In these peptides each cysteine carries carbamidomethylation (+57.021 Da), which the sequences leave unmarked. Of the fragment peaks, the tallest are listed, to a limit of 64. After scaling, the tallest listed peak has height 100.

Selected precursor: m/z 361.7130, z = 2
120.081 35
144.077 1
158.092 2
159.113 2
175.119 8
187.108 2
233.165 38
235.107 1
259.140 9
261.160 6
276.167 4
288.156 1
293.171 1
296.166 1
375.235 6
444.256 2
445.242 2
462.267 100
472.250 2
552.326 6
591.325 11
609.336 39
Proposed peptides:
1. LFSVTR [firm]
Formula: C33H55N9O9 | Monoisotopic mass: 721.4123 Da | Error: -1.1 ppm | Backbone bonds with an ion: 5 of 5 | Order taken from the database: none
Interpreted peaks: 120.08: imm(F); 158.09: y1-NH3; 159.11: internal SV-CO; 175.12: y1; 187.11: internal SV; 233.17: a2; 235.11: internal FS; 259.14: y2-NH3; 261.16: b2; 276.17: y2; 288.16: internal SVT; 296.17: y5-H2O++; 375.24: y3; 444.26: y4-H2O; 445.24: y4-NH3; 462.27: y4; 591.33: y5-H2O; 609.34: y5

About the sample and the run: Source species: Homo sapiens. The spectra were recorded with HCD fragmentation.